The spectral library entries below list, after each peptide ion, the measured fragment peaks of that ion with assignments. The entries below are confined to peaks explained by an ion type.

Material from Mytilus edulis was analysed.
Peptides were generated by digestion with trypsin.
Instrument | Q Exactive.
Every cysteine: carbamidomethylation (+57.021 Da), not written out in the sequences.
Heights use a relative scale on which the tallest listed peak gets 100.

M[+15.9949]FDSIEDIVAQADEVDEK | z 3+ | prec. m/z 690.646
> 147.112 / 10 "y1"
> 171.112 / 6 "internal-VA"
> 187.071 / 10 "internal-AD"
> 200.102 / 21 "internal-AQ"
> 201.122 / 13 "internal-SI"
> 217.081 / 10 "internal-ED-CO"
> 227.065 / 10 "internal-ED-H2O"
> 245.076 / 37 "internal-ED"
> 258.144 / 26 "y2-H2O"
> 267.116 / 23 "a2"
> 276.154 / 42 "y2"
> 295.110 / 33 "b2"
> 316.112 / 16 "internal-ADE"
> 344.144 / 10 "internal-DEV"
> 346.141 / 8 "b3-CH4SO"
> 391.181 / 51 "y3"
> 410.137 / 34 "b3"
> 415.179 / 12 "internal-ADEV"
> 479.156 / 19 "b4-H2O"
> 490.249 / 28 "y4"
> 497.168 / 25 "b4"
> 592.242 / 26 "b5-H2O"
> 601.283 / 6 "y5-H2O"
> 610.252 / 21 "b5"
> 619.289 / 35 "y5"
> 734.318 / 49 "y6"
> 739.294 / 15 "b6"
> 790.323 / 14 "b7-CH4SO"
> 805.355 / 78 "y7"
> 836.311 / 15 "b7-H2O"
> 837.318 / 15 "b7-H2O iso1"
> 854.321 / 100 "b7"
> 915.399 / 15 "y8-H2O"
> 916.387 / 39 "y8-NH3"
> 933.408 / 29 "y8"
> 949.389 / 10 "b8-H2O"
> 967.399 / 19 "b8"
> 1004.453 / 81 "y9"
> 1103.514 / 21 "y10"
Chance of being right: 99%

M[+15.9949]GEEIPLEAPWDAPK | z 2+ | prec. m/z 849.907
> 129.102 / 4 "y1-H2O"
> 141.066 / 5 "b2-CH4SO"
> 147.113 / 4 "y1"
> 183.149 / 5 "internal-IP-CO"
> 205.064 / 24 "b2"
> 211.144 / 5 "internal-IP"
> 241.081 / 3 "internal-EE-H2O"
> 244.165 / 6 "y2"
> 259.093 / 6 "internal-EE"
> 270.108 / 9 "b3-CH4SO"
> 315.202 / 4 "y3"
> 334.106 / 32 "b3"
> 340.187 / 5 "internal-EIP"
> 411.224 / 12 "internal-PLEA"
> 435.154 / 4 "a4"
> 445.139 / 7 "b4-H2O"
> 463.149 / 48 "b4"
> 470.204 / 15 "internal-APWD"
> 512.234 / 10 "b5-CH4SO"
> 548.237 / 10 "a5"
> 576.228 / 8 "b5"
> 695.346 / 7 "y6-H2O"
> 713.360 / 40 "y6"
> 784.400 / 18 "y7"
> 913.437 / 7 "y8"
> 1105.559 / 3 "y10-H2O"
> 1123.577 / 100 "y10"
> 1365.701 / 4 "y12"
Chance of being right: 99%